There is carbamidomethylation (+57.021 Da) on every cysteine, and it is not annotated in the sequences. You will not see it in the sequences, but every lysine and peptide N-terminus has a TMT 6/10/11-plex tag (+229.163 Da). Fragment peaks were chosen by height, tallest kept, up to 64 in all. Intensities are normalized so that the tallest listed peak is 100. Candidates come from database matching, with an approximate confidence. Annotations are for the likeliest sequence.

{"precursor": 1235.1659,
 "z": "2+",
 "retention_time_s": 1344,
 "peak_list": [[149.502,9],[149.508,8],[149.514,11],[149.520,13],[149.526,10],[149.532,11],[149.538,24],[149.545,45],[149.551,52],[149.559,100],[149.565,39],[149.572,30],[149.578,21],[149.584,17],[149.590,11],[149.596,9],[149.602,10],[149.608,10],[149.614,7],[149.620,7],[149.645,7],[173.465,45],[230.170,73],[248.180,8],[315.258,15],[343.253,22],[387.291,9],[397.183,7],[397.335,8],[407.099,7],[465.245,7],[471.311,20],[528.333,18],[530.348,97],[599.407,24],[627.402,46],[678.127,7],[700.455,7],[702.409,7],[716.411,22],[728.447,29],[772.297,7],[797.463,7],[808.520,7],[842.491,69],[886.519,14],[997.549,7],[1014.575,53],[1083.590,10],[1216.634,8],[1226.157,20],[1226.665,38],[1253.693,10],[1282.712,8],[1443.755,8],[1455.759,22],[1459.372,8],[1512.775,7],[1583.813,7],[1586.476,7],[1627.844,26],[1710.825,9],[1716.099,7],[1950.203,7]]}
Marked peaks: none
Leading candidate: not identified

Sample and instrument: The origin of the sample is Thermochaetoides thermophila. Recorded for this sample: strain: CGMCC 3.17990; material: mycelium; medium: CCM medium; time: 3 days growth; temperature: 30, 50 and 55 °C mixed in one TMT set; fraction: 1. Peptides were produced with trypsin as the protease. Spectra from Q Exactive Plus, fragmentation method HCD.